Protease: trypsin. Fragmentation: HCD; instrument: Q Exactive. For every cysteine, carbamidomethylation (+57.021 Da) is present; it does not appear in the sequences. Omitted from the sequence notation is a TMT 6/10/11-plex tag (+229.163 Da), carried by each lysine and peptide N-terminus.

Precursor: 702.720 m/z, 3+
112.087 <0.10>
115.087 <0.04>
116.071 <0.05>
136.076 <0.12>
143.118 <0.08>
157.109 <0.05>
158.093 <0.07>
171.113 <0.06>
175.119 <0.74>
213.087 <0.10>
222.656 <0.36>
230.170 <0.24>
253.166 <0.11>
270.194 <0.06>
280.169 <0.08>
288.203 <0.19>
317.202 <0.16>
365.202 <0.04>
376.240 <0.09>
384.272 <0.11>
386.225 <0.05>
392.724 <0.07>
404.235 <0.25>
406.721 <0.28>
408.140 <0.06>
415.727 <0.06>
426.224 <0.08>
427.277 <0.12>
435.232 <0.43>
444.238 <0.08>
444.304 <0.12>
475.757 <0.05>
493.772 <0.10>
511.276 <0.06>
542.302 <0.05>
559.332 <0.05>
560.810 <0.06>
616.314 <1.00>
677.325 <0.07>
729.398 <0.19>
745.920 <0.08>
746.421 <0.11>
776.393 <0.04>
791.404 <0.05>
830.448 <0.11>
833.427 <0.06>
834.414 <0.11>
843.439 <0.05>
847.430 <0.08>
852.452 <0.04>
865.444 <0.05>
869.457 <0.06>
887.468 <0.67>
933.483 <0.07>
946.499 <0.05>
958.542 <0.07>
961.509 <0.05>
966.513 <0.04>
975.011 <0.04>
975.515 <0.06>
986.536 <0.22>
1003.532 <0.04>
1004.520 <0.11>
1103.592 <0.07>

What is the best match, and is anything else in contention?
SSPDLTGVVAVYEDLRR
Conf.: very high, 99%
Alternative assignments: none

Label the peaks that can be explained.
m/z 175.119: y1
m/z 444.304: y3
m/z 222.656: y3^2
m/z 559.332: y4
m/z 280.169: y4^2
m/z 426.224: y6^2
m/z 475.757: y7^2
m/z 511.276: y8^2
m/z 560.810: y9^2
m/z 745.920: y13^2
m/z 317.202: b1
m/z 404.235: b2
m/z 616.314: b4
m/z 729.398: b5
m/z 830.448: b6
m/z 887.468: b7
m/z 986.536: b8
m/z 966.513: b16^2
m/z 157.109: y1-H2O
m/z 158.093: y1-NH3
m/z 427.277: y3-NH3
m/z 542.302: y4-NH3
m/z 833.427: y6-H2O
m/z 834.414: y6-NH3
m/z 933.483: y7-NH3
m/z 1003.532: y8-H2O
m/z 1004.520: y8-NH3
m/z 1103.592: y9-NH3
m/z 843.439: y15-NH3^2
m/z 386.225: b2-H2O
m/z 869.457: b7-H2O
m/z 376.240: a2
m/z 958.542: a8
m/z 143.118: internal VA-CO
m/z 171.113: internal VA
m/z 213.087: internal PD
m/z 270.194: internal LR
m/z 408.140: internal YED
m/z 112.087: imm R-NH3
m/z 136.076: imm Y
m/z 230.170: cleaved tag
m/z 746.421: y13^2 iso1

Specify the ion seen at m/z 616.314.
The peak at m/z 616.314 belongs to b4, i.e. the first 4 residues (SSPD), charge 1+.

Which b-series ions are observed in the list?
b1, b2, b4, b5, b6, b7, b8 and b16.

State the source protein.
Target of Myb1 membrane trafficking protein (Tom1, O88746), residues 130 to 146.